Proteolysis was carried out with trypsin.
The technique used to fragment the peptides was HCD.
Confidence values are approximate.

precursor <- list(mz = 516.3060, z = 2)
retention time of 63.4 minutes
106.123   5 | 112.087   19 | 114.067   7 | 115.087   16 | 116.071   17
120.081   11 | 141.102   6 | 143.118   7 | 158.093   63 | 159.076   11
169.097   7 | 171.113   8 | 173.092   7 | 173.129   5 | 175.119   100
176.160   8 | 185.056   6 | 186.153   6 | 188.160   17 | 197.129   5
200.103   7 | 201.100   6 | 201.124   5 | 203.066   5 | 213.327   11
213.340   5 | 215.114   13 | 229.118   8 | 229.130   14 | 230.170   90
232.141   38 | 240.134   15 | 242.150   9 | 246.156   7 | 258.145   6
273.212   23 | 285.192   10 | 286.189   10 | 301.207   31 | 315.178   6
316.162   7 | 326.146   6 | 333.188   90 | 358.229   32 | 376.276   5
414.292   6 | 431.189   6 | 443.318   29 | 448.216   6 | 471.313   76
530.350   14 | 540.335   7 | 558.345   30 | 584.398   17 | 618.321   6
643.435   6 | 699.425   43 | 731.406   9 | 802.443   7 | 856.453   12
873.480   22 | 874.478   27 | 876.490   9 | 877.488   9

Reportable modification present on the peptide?
Yes. Modification list: a TMT 6/10/11-plex tag on the N-terminus.

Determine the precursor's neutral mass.
The m/z less the proton mass (1.00728), all multiplied by 2, is 1030.597 Da.

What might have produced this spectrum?
(+229.16)-AGLIDSAR
Est. probability: 99%
Close rivals: none

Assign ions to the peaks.
175.119 y1+; 246.156 y2+; 333.188 y3+; 448.216 y4+; 731.406 y7+; 301.207 b1+; 358.229 b2+; 471.313 b3+; 584.398 b4+; 699.425 b5+; 158.093 y1-NH3+; 229.130 y2-NH3+; 315.178 y3-H2O+; 316.162 y3-NH3+; 431.189 y4-NH3+; 273.212 a1+; 443.318 a3+; 143.118 int(GL-CO); 159.076 int(SA); 171.113 int(GL); 185.056 int(DS-H2O); 201.124 int(ID-CO); 203.066 int(DS); 229.118 int(ID); 112.087 imm R-NH3; 230.170 cleaved tag

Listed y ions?
y1, y2, y3, y4 and y7.